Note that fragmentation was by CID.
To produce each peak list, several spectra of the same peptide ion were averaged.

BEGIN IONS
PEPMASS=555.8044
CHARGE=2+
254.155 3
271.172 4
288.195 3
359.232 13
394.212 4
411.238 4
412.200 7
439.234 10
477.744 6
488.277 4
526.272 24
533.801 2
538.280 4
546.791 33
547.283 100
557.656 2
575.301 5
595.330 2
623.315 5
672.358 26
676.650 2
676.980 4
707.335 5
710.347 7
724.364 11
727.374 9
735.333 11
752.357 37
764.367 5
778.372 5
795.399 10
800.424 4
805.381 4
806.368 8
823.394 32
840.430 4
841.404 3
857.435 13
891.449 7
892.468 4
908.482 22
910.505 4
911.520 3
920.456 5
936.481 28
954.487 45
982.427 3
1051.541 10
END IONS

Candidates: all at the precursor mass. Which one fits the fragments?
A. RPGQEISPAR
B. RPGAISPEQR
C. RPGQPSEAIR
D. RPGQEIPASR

Answer: C

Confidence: secure, 99%
Fragment annotation: 547.283 = parent-17^2, 954.487 = y9, 752.357 = b7, 546.791 = parent-18^2, 823.394 = b8, 936.481 = b9, 672.358 = y6, 908.482 = a9, 857.435 = y8, 359.232 = y3, 735.333 = b7-17, 724.364 = a7, 439.234 = b4, 795.399 = a8, 806.368 = b8-17, 412.200 = b8^2, 477.744 = y9^2, 575.301 = y5, 623.315 = b6, 271.172 = y2-17, 411.238 = a4, 488.277 = y4, 800.424 = y7, 805.381 = b8-18, 288.195 = y2, 254.155 = b2, 595.330 = a6